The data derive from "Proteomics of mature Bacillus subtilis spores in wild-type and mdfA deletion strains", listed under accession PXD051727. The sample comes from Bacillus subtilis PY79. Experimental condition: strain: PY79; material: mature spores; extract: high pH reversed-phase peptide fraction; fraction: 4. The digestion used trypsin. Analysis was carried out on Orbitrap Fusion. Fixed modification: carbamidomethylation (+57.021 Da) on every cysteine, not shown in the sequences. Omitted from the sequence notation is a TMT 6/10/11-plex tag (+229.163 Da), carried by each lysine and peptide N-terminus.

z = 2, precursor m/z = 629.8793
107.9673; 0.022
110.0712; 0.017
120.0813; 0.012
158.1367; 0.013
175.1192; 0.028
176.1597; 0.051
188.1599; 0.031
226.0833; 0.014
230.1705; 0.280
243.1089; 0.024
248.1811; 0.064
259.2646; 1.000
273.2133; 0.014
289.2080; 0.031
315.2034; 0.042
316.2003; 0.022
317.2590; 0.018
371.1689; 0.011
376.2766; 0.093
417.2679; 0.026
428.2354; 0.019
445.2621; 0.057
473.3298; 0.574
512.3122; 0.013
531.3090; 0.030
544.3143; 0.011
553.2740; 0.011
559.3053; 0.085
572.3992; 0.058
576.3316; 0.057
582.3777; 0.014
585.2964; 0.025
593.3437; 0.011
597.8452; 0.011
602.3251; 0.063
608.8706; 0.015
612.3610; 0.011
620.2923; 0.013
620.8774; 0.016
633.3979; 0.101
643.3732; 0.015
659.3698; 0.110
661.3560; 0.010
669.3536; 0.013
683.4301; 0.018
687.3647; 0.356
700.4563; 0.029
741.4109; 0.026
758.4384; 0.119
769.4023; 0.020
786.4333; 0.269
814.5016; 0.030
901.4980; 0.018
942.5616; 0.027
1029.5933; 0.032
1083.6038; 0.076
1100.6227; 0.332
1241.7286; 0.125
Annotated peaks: 376.2766: y1; 473.3298: y2; 572.3992: y3; 700.4563: y4; 814.5016: y5; 942.5616: y6; 445.2621: b2; 559.3053: b3; 687.3647: b4; 786.4333: b5; 683.4301: y4-17; 428.2354: b2-17; 669.3536: b4-18; 769.4023: b5-17; 289.2080: a1; 417.2679: a2; 531.3090: a3; 659.3698: a4; 758.4384: a5; 620.8774: prec-18^2; 371.1689: int(QNQ); 230.1705: whole tag
Putative peptide: SQNQVPK (99%)
Elemental formula: C49[13C]8H97N13[15N]2O16 | Calculated mass: 1257.7447 Da | Precursor error: -0.5 ppm | Bond coverage: 6 of 6 | From protein: Ribonucleoside-diphosphate reductase subunit alpha (nrdE, P50620) | Position in protein: 2-8 | Species: Bacillus subtilis | Residues whose order the peaks leave open: none